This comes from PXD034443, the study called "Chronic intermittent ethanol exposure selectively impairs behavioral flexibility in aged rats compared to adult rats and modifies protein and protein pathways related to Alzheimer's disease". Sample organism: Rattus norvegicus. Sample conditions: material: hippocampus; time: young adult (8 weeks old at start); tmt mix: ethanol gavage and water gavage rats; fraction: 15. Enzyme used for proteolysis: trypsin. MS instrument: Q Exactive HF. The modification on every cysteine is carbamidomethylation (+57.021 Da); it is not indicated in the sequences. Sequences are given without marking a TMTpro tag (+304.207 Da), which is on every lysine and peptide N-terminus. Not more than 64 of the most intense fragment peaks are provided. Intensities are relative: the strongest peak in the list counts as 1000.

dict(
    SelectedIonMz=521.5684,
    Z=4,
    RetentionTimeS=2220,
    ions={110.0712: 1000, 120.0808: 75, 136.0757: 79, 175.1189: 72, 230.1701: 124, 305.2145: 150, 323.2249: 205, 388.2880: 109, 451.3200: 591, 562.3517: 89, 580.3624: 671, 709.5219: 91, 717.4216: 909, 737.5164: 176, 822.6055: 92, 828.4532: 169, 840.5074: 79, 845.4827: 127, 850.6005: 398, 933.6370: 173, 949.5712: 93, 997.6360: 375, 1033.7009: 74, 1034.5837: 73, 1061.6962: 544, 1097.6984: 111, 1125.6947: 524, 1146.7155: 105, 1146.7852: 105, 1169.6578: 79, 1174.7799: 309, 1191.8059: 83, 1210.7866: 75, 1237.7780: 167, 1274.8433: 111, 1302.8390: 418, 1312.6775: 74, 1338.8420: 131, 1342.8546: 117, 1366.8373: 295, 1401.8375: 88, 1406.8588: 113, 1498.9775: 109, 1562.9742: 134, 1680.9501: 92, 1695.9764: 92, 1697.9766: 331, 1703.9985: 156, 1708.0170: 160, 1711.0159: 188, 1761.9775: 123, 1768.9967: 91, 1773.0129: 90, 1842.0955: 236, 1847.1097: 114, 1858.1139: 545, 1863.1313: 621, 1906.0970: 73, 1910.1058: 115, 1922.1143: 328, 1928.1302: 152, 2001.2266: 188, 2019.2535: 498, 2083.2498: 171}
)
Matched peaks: 110.07 [immonium H], 305.21 [tag ion], 451.32 [y1], 562.35 [y2-H2O], 580.36 [y2], 709.52 [a1], 717.42 [y3], 737.52 [b1], 822.61 [a2], 828.45 [y4-NH3], 845.48 [y4], 850.60 [b2], 933.64 [b3-CH4SO], 997.64 [b3], 1061.70 [b4-CH4SO], 1097.70 [a4], 1125.69 [b4], 1169.66 [y7-CH4SO], 1174.78 [b5-CH4SO], 1302.84 [b6-CH4SO], 1338.84 [a6], 1366.84 [b6], 2083.25 [p]
Peptide matches:
1. KLM[+15.9949]QLQHEK - 99%
Molecular formula: C74[13C]21H162N18[15N]6O24S
Monoisotopic mass: 2082.2441 Da
Precursor mass error: +0.2 ppm
Bonds covered: 8 of 8
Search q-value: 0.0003
Residues whose order the peaks leave open: none